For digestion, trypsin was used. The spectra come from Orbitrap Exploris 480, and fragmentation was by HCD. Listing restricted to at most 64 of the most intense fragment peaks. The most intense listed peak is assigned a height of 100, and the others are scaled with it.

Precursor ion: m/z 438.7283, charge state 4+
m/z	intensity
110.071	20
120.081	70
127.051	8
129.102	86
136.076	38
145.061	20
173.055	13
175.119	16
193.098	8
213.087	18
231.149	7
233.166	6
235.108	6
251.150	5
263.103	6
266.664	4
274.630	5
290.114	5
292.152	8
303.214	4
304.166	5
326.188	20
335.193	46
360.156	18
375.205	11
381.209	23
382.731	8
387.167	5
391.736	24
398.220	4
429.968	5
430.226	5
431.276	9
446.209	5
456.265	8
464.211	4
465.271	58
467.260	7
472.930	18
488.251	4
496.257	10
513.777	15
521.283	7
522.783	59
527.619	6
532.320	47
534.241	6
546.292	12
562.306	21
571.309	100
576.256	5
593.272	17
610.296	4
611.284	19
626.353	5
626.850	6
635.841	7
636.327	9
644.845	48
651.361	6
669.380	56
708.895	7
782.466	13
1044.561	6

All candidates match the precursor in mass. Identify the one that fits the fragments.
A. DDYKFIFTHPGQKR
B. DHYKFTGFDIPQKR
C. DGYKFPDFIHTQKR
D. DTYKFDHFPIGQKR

(C)
The b and y ions that match come to 4 for A, 5 for B, 21 for C and 5 for D.

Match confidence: 99%
Fragment ions: Imm-H (110.07), Imm-F (120.08), Imm-Y (136.08), a2 (145.06), b2 (173.06), y1 (175.12), int PD (213.09), int DF-CO (235.11), int IH (251.15), int DF (263.10), y4++ (266.66), y2 (303.21), y5-H2O++ (326.19), y5++ (335.19), int FPD (360.16), y9+++ (381.21), y6-H2O++ (382.73), y6++ (391.74), int FIH (398.22), y3 (431.28), y7-H2O++ (456.27), b4 (464.21), y7++ (465.27), y11+++ (472.93), int KFPD (488.25), int GYKF (496.26), y8-H2O++ (513.78), y8++ (522.78), y4 (532.32), y13+++ (546.29), y9-H2O++ (562.31), y9++ (571.31), b5-H2O (593.27), int PDFIH (610.30), b5 (611.28), y10-H2O++ (635.84), y10-NH3++ (636.33), y10++ (644.85), y5 (669.38), y11++ (708.90), y6 (782.47), y8 (1044.56)